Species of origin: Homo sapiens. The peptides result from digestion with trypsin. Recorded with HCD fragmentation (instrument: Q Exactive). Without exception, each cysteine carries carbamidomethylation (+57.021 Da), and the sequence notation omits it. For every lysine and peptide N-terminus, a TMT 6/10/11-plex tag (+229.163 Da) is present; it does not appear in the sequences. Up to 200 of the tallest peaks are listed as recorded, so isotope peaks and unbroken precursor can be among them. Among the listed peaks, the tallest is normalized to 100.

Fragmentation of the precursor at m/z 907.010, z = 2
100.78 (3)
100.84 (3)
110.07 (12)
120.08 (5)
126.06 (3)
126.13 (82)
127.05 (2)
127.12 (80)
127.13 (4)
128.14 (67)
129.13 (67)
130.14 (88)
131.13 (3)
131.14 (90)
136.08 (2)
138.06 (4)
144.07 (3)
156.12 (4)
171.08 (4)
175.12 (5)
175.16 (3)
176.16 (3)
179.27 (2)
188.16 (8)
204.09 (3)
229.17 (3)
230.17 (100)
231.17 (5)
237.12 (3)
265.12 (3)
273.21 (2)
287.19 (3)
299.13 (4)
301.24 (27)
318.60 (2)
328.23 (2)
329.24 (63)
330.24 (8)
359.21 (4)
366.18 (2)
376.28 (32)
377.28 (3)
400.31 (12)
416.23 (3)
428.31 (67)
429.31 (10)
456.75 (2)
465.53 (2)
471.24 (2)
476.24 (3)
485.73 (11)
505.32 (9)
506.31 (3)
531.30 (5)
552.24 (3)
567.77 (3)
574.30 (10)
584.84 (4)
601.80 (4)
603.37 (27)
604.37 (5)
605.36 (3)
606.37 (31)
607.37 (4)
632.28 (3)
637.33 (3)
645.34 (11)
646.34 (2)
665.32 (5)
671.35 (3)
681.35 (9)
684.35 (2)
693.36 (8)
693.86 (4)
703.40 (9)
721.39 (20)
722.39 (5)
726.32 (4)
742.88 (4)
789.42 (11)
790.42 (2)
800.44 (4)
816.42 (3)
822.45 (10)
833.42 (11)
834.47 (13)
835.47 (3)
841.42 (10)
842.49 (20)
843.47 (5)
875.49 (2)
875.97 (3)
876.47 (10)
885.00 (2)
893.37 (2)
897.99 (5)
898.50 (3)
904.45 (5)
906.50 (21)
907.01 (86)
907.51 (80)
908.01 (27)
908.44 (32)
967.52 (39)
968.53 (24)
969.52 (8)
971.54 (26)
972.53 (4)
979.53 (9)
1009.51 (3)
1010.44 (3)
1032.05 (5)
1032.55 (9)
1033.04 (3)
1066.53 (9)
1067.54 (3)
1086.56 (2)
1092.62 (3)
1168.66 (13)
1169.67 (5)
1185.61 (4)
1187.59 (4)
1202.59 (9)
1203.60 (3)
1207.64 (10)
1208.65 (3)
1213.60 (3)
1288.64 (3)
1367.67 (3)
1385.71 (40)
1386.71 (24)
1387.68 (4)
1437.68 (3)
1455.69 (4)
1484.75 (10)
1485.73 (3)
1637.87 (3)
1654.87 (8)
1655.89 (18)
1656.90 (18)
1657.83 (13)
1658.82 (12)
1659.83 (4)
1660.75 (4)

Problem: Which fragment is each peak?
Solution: H immonium at 110.07 | tag reporter at 126.13 | tag reporter at 127.12 | tag reporter at 127.13 | tag reporter at 128.14 | tag reporter at 129.13 | tag reporter at 130.14 | tag reporter at 131.14 | tag ion at 230.17 | tag ion iso1 at 231.17 | a1+ at 301.24 | b1+ at 329.24 | b1+ iso1 at 330.24 | internal DHI at 366.18 | y1+ at 376.28 | y1+ iso1 at 377.28 | a2+ at 400.31 | b2+ at 428.31 | b2+ iso1 at 429.31 | y2+ at 505.32 | internal PTTDH at 552.24 | y3+ at 606.37 | y3+ iso1 at 607.37 | internal PTTDHI at 665.32 | y10-H2O++ at 684.35 | y10++ at 693.36 | y10++ iso1 at 693.86 | y4+ at 721.39 | y4+ iso1 at 722.39 | y11++ at 742.88 | y5+ at 834.47 | y5+ iso1 at 835.47 | b6+ at 842.49 | precursor-H2O++ at 897.99 | precursor-H2O++ iso1 at 898.50 | precursor++ at 907.01 | precursor++ iso1 at 907.51 | precursor++ iso2 at 908.01 | y6+ at 971.54 | b7+ at 979.53 | y7+ at 1086.56 | b8+ at 1092.62 | y8+ at 1187.59 | b9+ at 1207.64 | y9+ at 1288.64 | y10+ at 1385.71 | y10+ iso1 at 1386.71 | y11+ at 1484.75

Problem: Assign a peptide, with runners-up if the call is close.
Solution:
1) VVPTTDHIDTEK - confident, 99%

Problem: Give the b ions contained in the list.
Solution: b1, b2, b6, b7, b8 and b9.

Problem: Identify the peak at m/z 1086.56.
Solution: m/z 1086.56 = y7+; the last 7 residues (DHIDTEK), charge 1+.